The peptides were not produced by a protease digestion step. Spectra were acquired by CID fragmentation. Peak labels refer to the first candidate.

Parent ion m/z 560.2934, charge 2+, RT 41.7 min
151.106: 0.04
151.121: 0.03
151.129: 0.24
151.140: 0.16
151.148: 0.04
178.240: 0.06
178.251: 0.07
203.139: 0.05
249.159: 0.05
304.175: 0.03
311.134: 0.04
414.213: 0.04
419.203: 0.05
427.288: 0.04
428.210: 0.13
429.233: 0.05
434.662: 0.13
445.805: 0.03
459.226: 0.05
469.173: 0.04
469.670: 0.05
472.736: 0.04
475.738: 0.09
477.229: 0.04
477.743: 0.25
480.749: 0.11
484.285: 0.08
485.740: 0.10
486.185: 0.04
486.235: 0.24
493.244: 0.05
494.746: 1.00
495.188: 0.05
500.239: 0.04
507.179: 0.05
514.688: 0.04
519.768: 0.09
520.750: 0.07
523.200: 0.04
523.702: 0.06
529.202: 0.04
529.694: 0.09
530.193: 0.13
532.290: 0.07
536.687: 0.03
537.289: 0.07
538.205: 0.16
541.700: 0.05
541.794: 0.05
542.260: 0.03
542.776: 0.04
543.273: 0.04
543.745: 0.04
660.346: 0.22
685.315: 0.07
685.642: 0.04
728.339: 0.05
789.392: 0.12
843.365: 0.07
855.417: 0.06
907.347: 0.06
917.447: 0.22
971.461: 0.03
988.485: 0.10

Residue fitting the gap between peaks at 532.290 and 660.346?
A residue mass of 128.059, that of glutamine (Q), matches the observed gap of 128.056.

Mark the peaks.
203.139 [y2], 304.175 [b2], 419.203 [b3], 532.290 [b4], 660.346 [b5], 789.392 [b6], 917.447 [b7], 459.226 [b7++], 988.485 [b8], 494.746 [b8++], 971.461 [b8-NH3], 485.740 [b8-H2O++], 486.235 [b8-NH3++]

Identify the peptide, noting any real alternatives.
FRDIQEQAL, very strong, 99%

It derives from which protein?
Histone acetyltransferase KAT6A (KAT6A, Q92794), residues 485 to 493.

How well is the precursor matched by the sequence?
Error in ppm: +0.2 (calculated m/z 560.2933).